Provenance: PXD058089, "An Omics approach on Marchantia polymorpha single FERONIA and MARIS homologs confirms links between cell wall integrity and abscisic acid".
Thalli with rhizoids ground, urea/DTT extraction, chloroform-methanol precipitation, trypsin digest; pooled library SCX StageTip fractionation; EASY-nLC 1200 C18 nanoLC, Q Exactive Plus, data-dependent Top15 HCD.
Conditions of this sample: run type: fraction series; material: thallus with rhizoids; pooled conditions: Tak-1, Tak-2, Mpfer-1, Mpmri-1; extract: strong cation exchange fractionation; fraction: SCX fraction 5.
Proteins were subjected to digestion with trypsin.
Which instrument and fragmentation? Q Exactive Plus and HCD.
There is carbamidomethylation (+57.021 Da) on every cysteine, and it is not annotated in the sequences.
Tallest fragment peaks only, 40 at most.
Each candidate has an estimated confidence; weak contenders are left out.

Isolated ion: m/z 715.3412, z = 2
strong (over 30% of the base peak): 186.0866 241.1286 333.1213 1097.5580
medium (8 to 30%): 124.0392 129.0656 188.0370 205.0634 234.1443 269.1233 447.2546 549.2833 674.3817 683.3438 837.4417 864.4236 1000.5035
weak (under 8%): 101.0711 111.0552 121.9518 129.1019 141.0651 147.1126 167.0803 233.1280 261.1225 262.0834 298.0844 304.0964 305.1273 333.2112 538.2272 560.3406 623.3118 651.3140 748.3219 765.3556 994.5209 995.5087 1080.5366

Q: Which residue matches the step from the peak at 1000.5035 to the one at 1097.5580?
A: Here the gap is 97.0545, a match for proline (P) with its residue mass of 97.0528.

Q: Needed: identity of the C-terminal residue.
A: K (lysine).

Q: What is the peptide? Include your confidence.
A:
#1 GAGM[Oxidation]PYYNINVSK, 99%

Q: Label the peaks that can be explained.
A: y_1+ = 147.1126 | y_2+ = 234.1443 | y_3+ = 333.2112 | y_4+ = 447.2546 | y_5+ = 560.3406 | y_6+ = 674.3817 | y_7+ = 837.4417 | y_8+ = 1000.5035 | y_9+ = 1097.5580 | y_9++ = 549.2833 | y_11++ = 651.3140 | b_2+ = 129.0656 | b_3+ = 186.0866 | b_4+ = 333.1213 | y_1-H2O+ = 129.1019 | y_9-NH3+ = 1080.5366 | b_2-H2O+ = 111.0552 | b_4-CH4SO+ = 269.1233 | a_2+ = 101.0711 | a_4+ = 305.1273 | p-CH4SO++ = 683.3438 | internal-GM[Oxidation] = 205.0634 | internal-PY-CO = 233.1280 | internal-PY = 261.1225 | internal-PYYN = 538.2272 | internal-PYYNIN = 765.3556

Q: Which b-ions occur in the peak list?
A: b2, b3 and b4.

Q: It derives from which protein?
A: NAD-dependent epimerase/dehydratase domain-containing protein (AXG93_815s1630, A0A176W0A0), residues 286 to 298.